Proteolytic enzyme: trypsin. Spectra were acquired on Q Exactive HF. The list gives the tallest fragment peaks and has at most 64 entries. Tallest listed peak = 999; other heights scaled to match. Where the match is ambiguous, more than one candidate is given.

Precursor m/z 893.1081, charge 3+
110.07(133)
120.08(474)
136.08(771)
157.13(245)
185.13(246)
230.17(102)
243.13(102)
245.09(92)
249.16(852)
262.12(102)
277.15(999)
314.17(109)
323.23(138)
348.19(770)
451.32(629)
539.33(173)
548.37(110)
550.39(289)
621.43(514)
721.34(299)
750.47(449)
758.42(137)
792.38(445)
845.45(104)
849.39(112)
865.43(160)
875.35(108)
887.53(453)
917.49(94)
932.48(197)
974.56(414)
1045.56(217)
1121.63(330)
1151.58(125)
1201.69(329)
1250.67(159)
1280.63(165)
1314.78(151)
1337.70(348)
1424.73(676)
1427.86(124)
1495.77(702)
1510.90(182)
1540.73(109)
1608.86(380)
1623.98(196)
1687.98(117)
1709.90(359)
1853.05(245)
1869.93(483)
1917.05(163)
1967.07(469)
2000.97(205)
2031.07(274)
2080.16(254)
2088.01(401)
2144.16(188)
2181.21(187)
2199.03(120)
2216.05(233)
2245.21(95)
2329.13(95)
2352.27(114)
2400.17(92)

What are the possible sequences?
YLALESMC(+57.02)TLASSEFSHEAVK(+304.21), 0.99

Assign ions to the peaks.
H immonium 110.07, F immonium 120.08, Y immonium 136.08, int(LA-CO) 157.13, int(LA) 185.13, int(LE) 243.13, a2 249.16, b2 277.15, int(ALE) 314.17, b3 348.19, y1 451.32, y2 550.39, y3 621.43, y4 750.47, y5 887.53, y6 974.56, y7 1121.63, y8 1250.67, y9 1337.70, y10 1424.73, y11 1495.77, y12 1608.86, y13 1709.90, y14 1869.93, y15 2000.97, y16 2088.01, y17-H2O 2199.03

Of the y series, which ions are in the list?
y1, y2, y3, y4, y5, y6, y7, y8, y9, y10, y11, y12, y13, y14, y15 and y16.

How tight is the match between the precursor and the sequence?
Since the calculated m/z is 893.1106, the error works out to -2.8 ppm.